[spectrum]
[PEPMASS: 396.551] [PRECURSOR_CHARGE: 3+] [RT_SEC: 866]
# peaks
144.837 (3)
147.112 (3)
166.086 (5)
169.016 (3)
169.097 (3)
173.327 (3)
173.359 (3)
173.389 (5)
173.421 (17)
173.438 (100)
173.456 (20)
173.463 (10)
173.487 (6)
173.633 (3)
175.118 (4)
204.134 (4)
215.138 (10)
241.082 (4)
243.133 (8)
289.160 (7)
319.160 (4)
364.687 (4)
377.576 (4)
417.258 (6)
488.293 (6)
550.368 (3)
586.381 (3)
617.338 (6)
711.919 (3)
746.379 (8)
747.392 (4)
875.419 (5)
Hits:
#1 AKLEEEAKNR: high
Mods: none | Matched intensity: 16% | Species: Clostridioides difficile | Measured neutral mass: 1186.631 Da | Residues whose order the peaks leave open: A1-L3
Identified fragments: y1 +R at 175.118, y2 +N at 289.160, y3 +K at 417.258, y4 +A at 488.293, y5 +E at 617.338, y6 +E at 746.379, y7 +E at 875.419, y6-H2O²⁺ at 364.687

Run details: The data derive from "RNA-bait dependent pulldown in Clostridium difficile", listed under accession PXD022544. The sample comes from Clostridioides difficile 630. Bait RNAs coupled to adaptor-biotin streptavidin Dynabeads M-270; lysate applied, washed, eluted with LDS sample buffer; LC-MS/MS on Orbitrap Fusion. The sample: strain: 630; material: cell lysate; extract: RNA-bait pull-down eluate (streptavidin beads). Cleavage enzyme: trypsin. These are HCD spectra acquired on Orbitrap Fusion.